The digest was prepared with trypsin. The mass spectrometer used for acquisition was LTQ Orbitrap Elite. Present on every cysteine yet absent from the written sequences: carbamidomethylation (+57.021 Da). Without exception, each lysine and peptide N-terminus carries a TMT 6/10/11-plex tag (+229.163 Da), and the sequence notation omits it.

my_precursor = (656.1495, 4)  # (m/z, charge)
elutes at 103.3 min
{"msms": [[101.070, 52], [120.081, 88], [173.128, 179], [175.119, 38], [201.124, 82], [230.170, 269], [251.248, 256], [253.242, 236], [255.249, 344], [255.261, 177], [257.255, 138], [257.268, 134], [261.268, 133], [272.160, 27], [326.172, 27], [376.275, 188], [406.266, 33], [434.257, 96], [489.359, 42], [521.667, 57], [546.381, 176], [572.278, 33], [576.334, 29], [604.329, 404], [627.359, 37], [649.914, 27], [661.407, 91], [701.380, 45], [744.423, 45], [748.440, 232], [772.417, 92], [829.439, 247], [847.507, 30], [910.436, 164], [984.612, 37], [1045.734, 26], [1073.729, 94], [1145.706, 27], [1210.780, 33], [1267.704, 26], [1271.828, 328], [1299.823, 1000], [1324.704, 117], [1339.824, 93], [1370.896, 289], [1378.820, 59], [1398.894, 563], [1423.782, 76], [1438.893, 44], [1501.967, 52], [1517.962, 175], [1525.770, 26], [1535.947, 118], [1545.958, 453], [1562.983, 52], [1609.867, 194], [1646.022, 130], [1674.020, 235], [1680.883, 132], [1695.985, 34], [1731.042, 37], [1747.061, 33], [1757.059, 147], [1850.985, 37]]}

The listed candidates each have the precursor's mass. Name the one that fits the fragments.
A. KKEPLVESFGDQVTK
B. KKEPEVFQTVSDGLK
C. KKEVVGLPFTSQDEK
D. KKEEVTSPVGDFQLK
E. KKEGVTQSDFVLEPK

Option B. b and y ions matched in the spectrum: 2 for A, 11 for B, 2 for C, 3 for D and 3 for E.

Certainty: 99%
Matched peaks:
101.070 → imm. Q
120.081 → imm. F
230.170 → intact tag
326.172 → int. PEV
376.275 → y_1
489.359 → y_2
546.381 → y_3
661.407 → y_4
748.440 → y_5
847.507 → y_6
1045.734 → a_3
1073.729 → b_3
1271.828 → a_5
1299.823 → b_5
1370.896 → a_6
1398.894 → b_6
1517.962 → a_7
1545.958 → b_7
1646.022 → a_8
1674.020 → b_8
1757.059 → b_9-H2O